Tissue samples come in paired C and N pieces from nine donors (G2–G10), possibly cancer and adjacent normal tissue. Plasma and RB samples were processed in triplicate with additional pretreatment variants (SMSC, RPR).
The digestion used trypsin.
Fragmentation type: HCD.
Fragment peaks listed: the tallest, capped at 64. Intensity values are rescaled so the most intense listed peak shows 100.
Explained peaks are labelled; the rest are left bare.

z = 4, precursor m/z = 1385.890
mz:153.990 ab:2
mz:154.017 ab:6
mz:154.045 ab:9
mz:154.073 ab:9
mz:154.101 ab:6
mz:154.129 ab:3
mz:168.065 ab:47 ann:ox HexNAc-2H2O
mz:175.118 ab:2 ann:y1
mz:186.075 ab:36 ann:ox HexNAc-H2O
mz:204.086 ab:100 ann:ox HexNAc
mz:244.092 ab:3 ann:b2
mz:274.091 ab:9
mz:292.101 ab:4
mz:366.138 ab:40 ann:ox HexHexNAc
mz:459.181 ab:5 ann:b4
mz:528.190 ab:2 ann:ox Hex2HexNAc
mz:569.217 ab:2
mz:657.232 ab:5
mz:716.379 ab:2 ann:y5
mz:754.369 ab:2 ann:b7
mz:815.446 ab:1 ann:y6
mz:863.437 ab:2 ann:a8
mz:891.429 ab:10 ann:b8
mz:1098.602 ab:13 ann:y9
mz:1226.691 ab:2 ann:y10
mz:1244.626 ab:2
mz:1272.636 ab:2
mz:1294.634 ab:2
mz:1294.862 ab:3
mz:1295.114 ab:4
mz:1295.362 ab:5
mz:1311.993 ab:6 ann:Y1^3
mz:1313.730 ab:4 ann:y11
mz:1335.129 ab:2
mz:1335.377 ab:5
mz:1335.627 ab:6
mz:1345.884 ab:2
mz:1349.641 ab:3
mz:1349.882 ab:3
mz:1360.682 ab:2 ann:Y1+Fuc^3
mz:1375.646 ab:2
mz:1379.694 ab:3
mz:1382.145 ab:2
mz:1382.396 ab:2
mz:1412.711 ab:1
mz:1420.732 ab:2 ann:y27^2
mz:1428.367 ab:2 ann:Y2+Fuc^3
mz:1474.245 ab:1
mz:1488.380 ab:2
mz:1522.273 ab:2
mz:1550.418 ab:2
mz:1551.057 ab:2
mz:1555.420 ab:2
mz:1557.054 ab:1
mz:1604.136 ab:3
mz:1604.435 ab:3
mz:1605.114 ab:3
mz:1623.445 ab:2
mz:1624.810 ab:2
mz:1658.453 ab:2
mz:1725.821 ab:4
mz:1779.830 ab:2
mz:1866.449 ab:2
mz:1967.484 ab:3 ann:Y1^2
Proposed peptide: DQNTPVVHPPPTPGSC[Carbamidomethyl]GHGGVVNISKPSVVQLNWR plus an N-glycan near 1810 Da; its composition is open - fairly confident
Precursor neutral mass: 5539.531 Da